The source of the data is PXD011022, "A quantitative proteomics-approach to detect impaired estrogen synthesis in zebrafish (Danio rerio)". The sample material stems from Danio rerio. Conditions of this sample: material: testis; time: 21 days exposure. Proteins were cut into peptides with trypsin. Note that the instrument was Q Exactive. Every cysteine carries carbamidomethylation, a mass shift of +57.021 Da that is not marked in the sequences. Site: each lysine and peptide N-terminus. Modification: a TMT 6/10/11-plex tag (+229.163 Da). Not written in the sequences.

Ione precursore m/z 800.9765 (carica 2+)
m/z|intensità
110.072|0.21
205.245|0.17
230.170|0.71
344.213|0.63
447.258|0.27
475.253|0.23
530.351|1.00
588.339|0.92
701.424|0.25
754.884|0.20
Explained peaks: 530.351 y3 +GPK, 344.213 b1 +N, 475.253 b2 +M, 588.339 b3 +L, 701.424 b4 +L, 447.258 a2, 230.170 whole tag
Proposed peptide: NMLLVGVDGPK, probability 99%
Modified residues: only the fixed ones
Molecular formula: C66[13C]8H127N15[15N]2O19S
Theoretical neutral mass: 1599.9424 Da
Error: -2.5 ppm
Matched intensity: 87%
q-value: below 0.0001
Protein: Filamin-A isoform X1 (flna, A0A8M3AYA1)
Protein positions: 2494-2504
Species: Danio rerio
Order not fixed by the main ion series: V5-D8, G9-K11